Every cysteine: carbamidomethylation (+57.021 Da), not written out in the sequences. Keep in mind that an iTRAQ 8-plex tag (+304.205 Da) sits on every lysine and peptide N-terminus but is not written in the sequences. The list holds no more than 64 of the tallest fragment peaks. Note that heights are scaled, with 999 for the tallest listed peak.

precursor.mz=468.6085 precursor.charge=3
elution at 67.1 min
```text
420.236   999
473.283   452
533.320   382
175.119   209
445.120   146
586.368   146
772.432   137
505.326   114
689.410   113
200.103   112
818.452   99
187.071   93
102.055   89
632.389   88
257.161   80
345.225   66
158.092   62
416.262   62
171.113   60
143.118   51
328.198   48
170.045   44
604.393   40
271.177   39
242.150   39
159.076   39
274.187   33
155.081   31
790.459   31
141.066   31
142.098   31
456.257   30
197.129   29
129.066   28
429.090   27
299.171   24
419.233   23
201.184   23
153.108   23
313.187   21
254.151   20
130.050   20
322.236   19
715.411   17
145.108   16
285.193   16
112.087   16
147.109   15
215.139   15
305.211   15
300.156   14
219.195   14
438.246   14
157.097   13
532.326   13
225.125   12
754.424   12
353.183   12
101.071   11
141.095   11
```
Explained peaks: 175.12 is y1 +R, 274.19 is y2 +V, 345.23 is y3 +A, 416.26 is y4 +A, 473.28 is y5 +G, 586.37 is y6 +L, 715.41 is y7 +E, 772.43 is y8 +G, 420.24 is b1 +D, 533.32 is b2 +L, 632.39 is b3 +V, 689.41 is b4 +G, 818.45 is b5 +E, 158.09 is y1-NH3, 257.16 is y2-NH3, 328.20 is y3-NH3, 456.26 is y5-NH3, 754.42 is y8-H2O, 505.33 is a2, 604.39 is a3, 790.46 is a5, 101.07 is int. GA-CO, 129.07 is int. GA, 143.12 is int. LG-CO, 157.10 is int. VG, 159.08 is int. GE-CO, 171.11 is int. LG, 187.07 is int. GE, 200.10 is int. GAA, 242.15 is int. LGA, 299.17 is int. GAAV, 300.16 is int. GEL, 313.19 is int. LGAA, 102.06 is immonium E, 112.09 is immonium R-NH3, 305.21 is tag ion
Rank 1: DLVGELGAAVR
Estimated confidence: 0.99
Modifications: only the fixed ones
Molecular formula: C54[13C]7H106N17[15N]O19
Precursor error: -3.6 ppm
Intensity explained: 86%
Bonds covered: 10 of 10
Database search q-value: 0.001
Observed mass: 1402.804 Da
Order not fixed by the main ion series: none

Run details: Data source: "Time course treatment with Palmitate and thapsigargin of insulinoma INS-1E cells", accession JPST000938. The sample was obtained from Rattus rattus. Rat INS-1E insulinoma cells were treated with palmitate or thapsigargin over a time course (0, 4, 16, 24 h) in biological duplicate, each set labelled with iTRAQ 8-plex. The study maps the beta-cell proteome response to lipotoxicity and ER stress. Sample details: material: INS-1E insulinoma cells; strain: INS-1E. Protein digestion was performed with trypsin. Instrument: LTQ Orbitrap Velos; fragmentation: HCD.